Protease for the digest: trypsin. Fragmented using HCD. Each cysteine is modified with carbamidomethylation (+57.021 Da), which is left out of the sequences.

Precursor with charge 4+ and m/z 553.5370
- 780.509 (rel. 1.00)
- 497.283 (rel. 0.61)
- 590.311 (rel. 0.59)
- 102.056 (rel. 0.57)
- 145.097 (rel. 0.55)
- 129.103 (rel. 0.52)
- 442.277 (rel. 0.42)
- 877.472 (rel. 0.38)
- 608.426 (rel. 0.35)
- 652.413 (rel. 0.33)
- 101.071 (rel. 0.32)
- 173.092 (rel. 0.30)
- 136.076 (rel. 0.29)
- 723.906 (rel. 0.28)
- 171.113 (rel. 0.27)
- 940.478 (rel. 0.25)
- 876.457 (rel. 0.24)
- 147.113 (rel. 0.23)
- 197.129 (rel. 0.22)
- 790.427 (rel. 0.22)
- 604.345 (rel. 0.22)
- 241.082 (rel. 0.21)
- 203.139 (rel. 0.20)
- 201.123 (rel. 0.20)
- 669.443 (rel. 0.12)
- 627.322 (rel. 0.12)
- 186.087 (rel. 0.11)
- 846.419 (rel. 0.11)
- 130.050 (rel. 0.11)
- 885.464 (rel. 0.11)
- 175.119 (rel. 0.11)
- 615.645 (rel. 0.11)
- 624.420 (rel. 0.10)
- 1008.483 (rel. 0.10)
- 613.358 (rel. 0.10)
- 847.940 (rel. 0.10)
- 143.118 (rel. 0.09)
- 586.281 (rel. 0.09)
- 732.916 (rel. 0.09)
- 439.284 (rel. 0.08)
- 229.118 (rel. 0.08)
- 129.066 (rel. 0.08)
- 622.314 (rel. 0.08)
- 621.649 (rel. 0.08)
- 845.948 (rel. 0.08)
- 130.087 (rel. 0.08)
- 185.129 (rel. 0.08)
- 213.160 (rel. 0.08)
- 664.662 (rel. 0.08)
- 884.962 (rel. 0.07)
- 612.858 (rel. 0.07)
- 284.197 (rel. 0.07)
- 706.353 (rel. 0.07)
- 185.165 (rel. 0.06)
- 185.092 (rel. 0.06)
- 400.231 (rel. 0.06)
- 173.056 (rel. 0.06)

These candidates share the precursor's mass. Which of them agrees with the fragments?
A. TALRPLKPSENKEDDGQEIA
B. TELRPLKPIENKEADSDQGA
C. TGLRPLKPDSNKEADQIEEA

Answer: A (TALRPLKPSENKEDDGQEIA). Matching b and y ions: 13 for A, 0 for B and 0 for C.

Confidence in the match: secure, 99%
Labelled peaks:
| m/z | ion |
|---|---|
| 780.51 | b7 |
| 102.06 | Imm-E |
| 145.10 | a2 |
| 442.28 | b4 |
| 652.41 | b6 |
| 101.07 | Imm-Q |
| 173.09 | b2 |
| 723.91 | b13-H2O 2+ |
| 940.48 | b17 2+ |
| 876.46 | b16 2+ |
| 790.43 | b14 2+ |
| 604.35 | b11 2+ |
| 203.14 | y2 |
| 627.32 | b17 3+ |
| 624.42 | a6 |
| 847.94 | b15 2+ |
| 732.92 | b13 2+ |
| 439.28 | b8 2+ |
| 185.13 | y2-H2O |